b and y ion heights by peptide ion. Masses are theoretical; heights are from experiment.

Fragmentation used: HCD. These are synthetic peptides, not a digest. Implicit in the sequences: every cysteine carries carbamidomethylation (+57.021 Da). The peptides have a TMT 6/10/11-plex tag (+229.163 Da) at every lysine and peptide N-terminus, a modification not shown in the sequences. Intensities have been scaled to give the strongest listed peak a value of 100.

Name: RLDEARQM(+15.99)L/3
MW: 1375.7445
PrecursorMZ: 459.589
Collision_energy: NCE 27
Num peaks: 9
132.102 4 y1
193.639 4 b1²⁺
279.137 2 y2
307.695 100 b3²⁺
372.216 13 b4²⁺
485.785 9 b6²⁺
563.297 1 y4
634.334 5 y5
763.377 16 y6

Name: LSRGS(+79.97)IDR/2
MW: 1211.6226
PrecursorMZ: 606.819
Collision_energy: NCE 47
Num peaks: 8
175.119 100 y1
290.146 5 y2
322.208 4 b4²⁺
343.254 17 b1
403.230 4 y3
430.286 10 b2
586.387 5 b3
643.409 3 b4

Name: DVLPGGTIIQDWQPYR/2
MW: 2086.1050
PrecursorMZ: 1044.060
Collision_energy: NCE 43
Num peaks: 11
175.119 10 y1
345.197 100 b1
435.235 12 y3
444.266 41 b2
557.350 16 b3
563.294 2 y4
749.373 19 y5
768.445 1 b6
869.493 2 b7
982.577 1 b8
1530.770 2 y13

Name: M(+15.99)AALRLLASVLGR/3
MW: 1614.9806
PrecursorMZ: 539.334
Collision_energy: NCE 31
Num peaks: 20
175.119 66 y1
232.140 9 y2
345.224 14 y3
377.206 7 b1
394.736 60 b5²⁺
444.293 17 y4
451.278 13 b6²⁺
519.280 22 b3
531.325 59 y5
543.339 8 b8²⁺
584.880 20 y11²⁺
586.855 27 b9²⁺
602.362 88 y6
620.398 100 y12²⁺
632.364 7 b4
636.389 51 b10²⁺
692.931 68 b11²⁺
715.446 52 y7
721.442 58 b12²⁺
828.530 73 y8

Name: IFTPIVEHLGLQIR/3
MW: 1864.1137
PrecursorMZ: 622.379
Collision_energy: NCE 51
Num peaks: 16
175.119 25 y1
288.203 5 y2
343.254 72 b1
416.262 4 y3
490.323 81 b2
529.346 3 y4
586.367 27 y5
591.370 100 b3
688.423 3 b4
699.451 20 y6
801.507 17 b5
836.510 7 y7
900.576 3 b6
965.553 3 y8
1029.618 2 b7
1064.621 2 y9

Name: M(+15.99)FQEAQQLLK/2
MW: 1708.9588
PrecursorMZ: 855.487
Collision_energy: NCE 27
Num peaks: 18
376.276 100 y1
377.206 40 b1
489.360 48 y2
524.274 15 b2
602.444 26 y3
652.333 13 b3
730.502 20 y4
781.375 13 b4
852.412 21 b5
858.561 24 y5
929.598 37 y6
980.471 14 b6
1058.641 14 y7
1108.529 11 b7
1186.699 13 y8
1221.614 9 b8
1333.768 18 y9
1334.698 18 b9

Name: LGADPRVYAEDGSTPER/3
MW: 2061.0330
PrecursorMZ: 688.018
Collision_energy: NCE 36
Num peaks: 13
175.119 7 y1
343.254 3 b1
400.276 2 b2
401.214 2 y3
471.313 3 b3
586.340 71 b4
646.315 13 y6
738.857 100 y13²⁺
761.342 2 y7
890.385 2 y8
961.422 3 y9
1124.485 3 y10
1223.554 5 y11

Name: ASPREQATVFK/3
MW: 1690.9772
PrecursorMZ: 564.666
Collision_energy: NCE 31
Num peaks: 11
321.200 20 b4²⁺
376.276 40 y1
385.722 40 b5²⁺
388.239 20 b2
523.344 100 y2
622.413 40 y3
658.862 20 b10²⁺
696.396 20 y10²⁺
723.460 40 y4
770.436 20 b5
794.497 20 y5

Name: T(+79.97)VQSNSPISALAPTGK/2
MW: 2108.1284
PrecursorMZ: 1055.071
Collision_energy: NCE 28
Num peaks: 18
376.276 37 y1
411.184 21 b1
433.297 6 y2
510.253 7 b2
631.398 100 y4
638.311 15 b3
702.435 34 y5
815.519 17 y6
839.386 6 b5
886.556 10 y7
926.418 8 b6
973.588 17 y8
1136.555 13 b8
1183.725 25 y10
1270.757 11 y11
1407.708 10 b11
1471.832 8 y13
1478.745 22 b12

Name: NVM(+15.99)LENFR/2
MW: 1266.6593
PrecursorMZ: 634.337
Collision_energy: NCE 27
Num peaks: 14
175.119 81 y1
322.187 11 y2
344.213 74 b1
436.230 100 y3
443.282 54 b2
565.273 14 y4
590.317 45 b3
678.357 17 y5
703.401 35 b4
825.392 19 y6
832.444 58 b5
924.461 19 y7
946.487 28 b6
1093.555 21 b7

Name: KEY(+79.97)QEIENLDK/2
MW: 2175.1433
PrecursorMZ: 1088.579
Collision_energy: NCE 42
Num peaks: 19
376.276 100 y1
491.303 17 y2
587.428 33 b1
604.387 10 y3
608.804 7 b5²⁺
665.346 2 b6²⁺
716.471 23 b2
718.430 14 y4
729.868 2 b7²⁺
786.889 1 b8²⁺
847.472 8 y5
959.500 5 b3
960.556 7 y6
1087.559 6 b4
1089.599 4 y7
1216.602 9 b5
1329.686 3 b6
1458.728 2 b7
1572.771 2 b8

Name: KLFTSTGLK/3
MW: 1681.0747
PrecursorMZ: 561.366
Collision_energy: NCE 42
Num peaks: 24
294.218 75 b1²⁺
350.760 75 b2²⁺
376.276 100 y1
424.294 70 b3²⁺
474.818 43 b4²⁺
489.360 29 y2
518.334 30 b5²⁺
546.381 81 y3
568.858 21 b6²⁺
587.428 37 b1
597.368 50 b7²⁺
647.429 43 y4
653.910 11 b8²⁺
700.512 14 b2
734.461 47 y5
835.509 42 y6
847.581 11 b3
948.628 8 b4
982.577 24 y7
1035.660 5 b5
1095.661 15 y8
1136.708 4 b6
1193.729 8 b7
1306.813 3 b8